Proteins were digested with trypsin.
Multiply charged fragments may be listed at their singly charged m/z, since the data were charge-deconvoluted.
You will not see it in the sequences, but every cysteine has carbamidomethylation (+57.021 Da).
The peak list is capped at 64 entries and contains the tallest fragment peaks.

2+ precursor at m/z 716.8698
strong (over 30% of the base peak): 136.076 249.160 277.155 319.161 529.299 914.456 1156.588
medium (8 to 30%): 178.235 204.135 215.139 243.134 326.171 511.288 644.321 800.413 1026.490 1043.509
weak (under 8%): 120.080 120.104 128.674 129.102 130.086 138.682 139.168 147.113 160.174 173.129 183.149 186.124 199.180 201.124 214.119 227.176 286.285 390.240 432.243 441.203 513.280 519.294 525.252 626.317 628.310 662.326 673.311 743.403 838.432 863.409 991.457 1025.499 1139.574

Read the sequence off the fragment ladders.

The precursor's neutral mass is 1431.725 Da, given m/z 716.8698 and charge 2+.

y ladder (C-terminus first), start = water + proton (19.018):
y1 147.113: +128.095 = K
y2 204.135: +57.022 = G
y3 319.161: +115.026 = maybe D
y4 432.243: +113.082 = L/I
y5 529.299: +97.056 = P
y6 644.321: +115.022 = D
y7 743.403: +99.082 = V
y8 800.413: +57.010 = G
y9 914.456: +114.043 = N
y10 1043.509: +129.053 = E
y11 1156.588: +113.079 = L/I
End of the y ladder to MH+: 276.14 = a gap that fits L/I + Y (order open)

For the b series, read from the N-terminus and start from a proton (1.007):
b2 277.155: +276.148 = a gap that fits L/I + Y (order open)
b3 390.240: +113.085 = L/I

That gives {276.148}LENGVDPL{115.026}GK; these steps do not settle the rest. L stands for leucine or isoleucine, which have the same mass.

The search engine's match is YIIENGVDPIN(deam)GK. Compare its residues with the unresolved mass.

276.148 = YI (calculated 276.147)
115.026 = N(deam) (calculated 115.027)
Calculated mass 1431.725 Da; observed 1431.725 Da.

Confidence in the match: very strong, 99%
Ion assignments: y1 (147.113) | y2 (204.135) | y3 (319.161) | y4 (432.243) | y5 (529.299) | y6 (644.321) | y7 (743.403) | y8 (800.413) | y9 (914.456) | y10 (1043.509) | y11 (1156.588) | b2 (277.155) | b3 (390.240) | y1-18 (129.102) | y1-17 (130.086) | y2-18 (186.124) | y6-18 (626.317) | y10-18 (1025.499) | y11-17 (1139.574) | b6-17 (673.311) | a2 (249.160) | II-28 internal (199.180) | IE-28 internal (215.139) | II internal (227.176) | IE internal (243.134) | DPI internal (326.171) | immonium Y (136.076)